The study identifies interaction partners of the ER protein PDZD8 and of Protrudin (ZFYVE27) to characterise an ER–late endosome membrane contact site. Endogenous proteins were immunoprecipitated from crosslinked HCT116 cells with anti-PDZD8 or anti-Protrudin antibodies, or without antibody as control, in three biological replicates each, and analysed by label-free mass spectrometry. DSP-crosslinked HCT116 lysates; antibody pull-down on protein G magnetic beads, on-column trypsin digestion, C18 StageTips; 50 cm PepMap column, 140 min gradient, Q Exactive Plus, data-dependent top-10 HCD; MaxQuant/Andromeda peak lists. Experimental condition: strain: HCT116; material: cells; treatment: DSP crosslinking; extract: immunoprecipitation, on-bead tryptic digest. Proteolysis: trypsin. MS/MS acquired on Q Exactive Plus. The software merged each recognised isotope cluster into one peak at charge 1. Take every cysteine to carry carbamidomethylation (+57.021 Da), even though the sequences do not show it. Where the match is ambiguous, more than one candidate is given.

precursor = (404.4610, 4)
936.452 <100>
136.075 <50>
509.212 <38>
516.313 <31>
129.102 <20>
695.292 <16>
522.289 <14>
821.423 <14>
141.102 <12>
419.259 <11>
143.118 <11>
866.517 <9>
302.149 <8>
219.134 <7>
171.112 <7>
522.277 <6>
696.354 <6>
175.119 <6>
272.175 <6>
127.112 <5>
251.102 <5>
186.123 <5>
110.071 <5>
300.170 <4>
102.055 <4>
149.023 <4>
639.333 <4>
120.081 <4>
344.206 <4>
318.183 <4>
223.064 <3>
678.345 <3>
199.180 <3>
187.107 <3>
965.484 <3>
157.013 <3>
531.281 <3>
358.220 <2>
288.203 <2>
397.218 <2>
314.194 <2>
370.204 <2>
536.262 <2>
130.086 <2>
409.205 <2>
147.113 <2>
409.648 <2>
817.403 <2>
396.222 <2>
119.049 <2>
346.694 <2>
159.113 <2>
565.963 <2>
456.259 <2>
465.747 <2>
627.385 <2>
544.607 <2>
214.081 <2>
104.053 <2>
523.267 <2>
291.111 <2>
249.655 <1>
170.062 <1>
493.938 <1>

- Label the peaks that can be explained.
  147.113	y1
419.259	y4
516.313	y5
522.277	b4
318.183	b5(2+)
346.694	b6(2+)
821.423	b7
936.452	b8
129.102	y1-H2O
130.086	y1-NH3
249.655	y5-H2O(2+)
143.118	int LG-CO
171.112	int LG
186.123	int GK
370.204	int PSGK
102.055	immonium E
110.071	immonium H
136.075	immonium Y

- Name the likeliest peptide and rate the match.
  #1 HRLDLGEDYPSGKK | near certain

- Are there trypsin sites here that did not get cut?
  2 (after R2 and K13).

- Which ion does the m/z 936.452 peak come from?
  Identity of m/z 936.452: b8 - the first 8 residues (HRLDLGED), charge 1+.

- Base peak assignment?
  The peak at m/z 936.452 is the ion b8, which here means the first 8 residues (HRLDLGED), charge 1+.